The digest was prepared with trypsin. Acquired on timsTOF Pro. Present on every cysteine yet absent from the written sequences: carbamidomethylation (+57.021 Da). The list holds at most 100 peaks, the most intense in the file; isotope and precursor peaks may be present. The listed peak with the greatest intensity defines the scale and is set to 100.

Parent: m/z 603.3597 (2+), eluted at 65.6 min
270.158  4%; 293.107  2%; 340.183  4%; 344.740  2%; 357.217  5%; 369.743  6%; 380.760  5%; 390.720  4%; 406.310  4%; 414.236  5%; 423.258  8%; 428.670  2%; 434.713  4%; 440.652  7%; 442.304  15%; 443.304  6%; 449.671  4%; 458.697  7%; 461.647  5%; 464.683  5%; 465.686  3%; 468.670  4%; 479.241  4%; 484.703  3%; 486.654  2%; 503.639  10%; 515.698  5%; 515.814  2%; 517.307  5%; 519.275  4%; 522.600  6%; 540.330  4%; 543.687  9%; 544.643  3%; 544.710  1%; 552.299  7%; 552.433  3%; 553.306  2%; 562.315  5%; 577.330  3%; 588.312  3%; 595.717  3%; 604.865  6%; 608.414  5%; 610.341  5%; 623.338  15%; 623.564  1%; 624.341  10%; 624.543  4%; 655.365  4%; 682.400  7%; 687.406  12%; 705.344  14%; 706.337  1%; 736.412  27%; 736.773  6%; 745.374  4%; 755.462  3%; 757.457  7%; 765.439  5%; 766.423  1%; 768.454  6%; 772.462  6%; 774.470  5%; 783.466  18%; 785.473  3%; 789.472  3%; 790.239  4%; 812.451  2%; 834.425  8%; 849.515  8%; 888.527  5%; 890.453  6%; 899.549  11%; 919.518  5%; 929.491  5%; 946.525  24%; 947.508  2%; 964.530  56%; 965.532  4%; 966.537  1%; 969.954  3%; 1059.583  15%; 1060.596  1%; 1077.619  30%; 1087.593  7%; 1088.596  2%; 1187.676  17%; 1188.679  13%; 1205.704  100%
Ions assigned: {"1205.704": "prec+", "964.530": "y8+", "1077.619": "y9+", "736.412": "y6+", "946.525": "b8+", "783.466": "b7+", "623.338": "y5+", "624.341": "y5+ isotope", "423.258": "y3+", "849.515": "y7+", "552.299": "y4+", "765.439": "b7-H2O+", "357.217": "b3+", "929.491": "b8-NH3+", "340.183": "b3-NH3+", "965.532": "y8+ isotope", "755.462": "a7+", "553.306": "y4+ isotope", "947.508": "y8-NH3+", "966.537": "y8+ 2nd isotope", "766.423": "b7-NH3+"}
Top candidate: KLDLLAEYLK
Estimated probability: 0.99
Modified residues: none | Formula: C57H96N12O16 | Mass error: -1.6 ppm | Intensity explained: 48% | Bonds covered: 8 of 9 | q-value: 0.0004 | Neutral mass: 1204.705 Da | Stretches of unproven order: L9-K10